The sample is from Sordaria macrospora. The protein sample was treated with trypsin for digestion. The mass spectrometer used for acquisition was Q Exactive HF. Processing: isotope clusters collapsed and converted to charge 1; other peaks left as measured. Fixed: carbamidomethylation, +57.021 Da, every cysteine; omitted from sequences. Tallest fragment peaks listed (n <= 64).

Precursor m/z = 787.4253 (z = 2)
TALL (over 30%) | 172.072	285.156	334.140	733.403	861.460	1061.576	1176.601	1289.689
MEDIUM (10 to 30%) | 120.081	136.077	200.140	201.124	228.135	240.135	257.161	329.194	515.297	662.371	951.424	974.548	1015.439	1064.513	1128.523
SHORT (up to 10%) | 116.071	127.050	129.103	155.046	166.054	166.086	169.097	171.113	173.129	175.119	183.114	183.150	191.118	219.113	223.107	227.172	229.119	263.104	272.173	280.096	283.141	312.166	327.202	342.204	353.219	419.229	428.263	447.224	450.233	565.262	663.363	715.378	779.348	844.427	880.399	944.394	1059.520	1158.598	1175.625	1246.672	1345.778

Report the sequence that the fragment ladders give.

The neutral mass calculated from the precursor m/z 787.4253 and charge 2+ is 1572.836 Da.

The y series is read from the C-terminus and starts from water plus a proton (19.018):
y1 175.119: +156.101 = R
y2 272.173: +97.054 = P
y3 329.194: +57.021 = G
y4 428.263: +99.069 = V
y5 515.297: +87.034 = S
y7 733.403: +218.106 = a gap (could be A + F, in either order)
y8 861.460: +128.057 = Q
y9 974.548: +113.088 = L/I
y10 1061.576: +87.028 = S
y11 1176.601: +115.025 = D
y12 1289.689: +113.088 = L/I
The last y ion falls 284.15 short of MH+, which corresponds to a gap (could be Q + R, in either order)

The b ions, taken from the N-terminus, build up from a proton (1.007):
b2 172.072: +171.065 = a gap (could be G + N, in either order)
b3 285.156: +113.084 = L/I

Together the steps give <gap 171.065>LLDSLQ<gap 218.106>SVGPR, with each open stretch written as its mass. L stands for leucine or isoleucine, which have the same mass.

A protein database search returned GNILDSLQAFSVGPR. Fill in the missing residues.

GN weighs 171.064, for the gap of 171.065.
AF weighs 218.106, for the gap of 218.106.
The peptide's calculated mass is 1572.826 Da.

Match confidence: fairly high
Marked peaks: {"1176.601": "y11", "861.460": "y8", "1061.576": "y10", "1289.689": "y12", "172.072": "b2", "285.156": "b3", "733.403": "y7", "120.081": "imm. F", "974.548": "y9", "257.161": "a3", "329.194": "y3", "515.297": "y5", "201.124": "int(SL)", "200.140": "int(NI-CO)", "228.135": "int(NI)", "173.129": "int(SL-CO)", "844.427": "y8-NH3", "191.118": "int(AF-CO)", "219.113": "int(AF)", "342.204": "int(ILD)", "1158.598": "y11-H2O", "272.173": "y2", "428.263": "y4", "155.046": "b2-NH3", "175.119": "y1", "312.166": "y3-NH3", "183.114": "int(SL-H2O)", "229.119": "int(LD)"}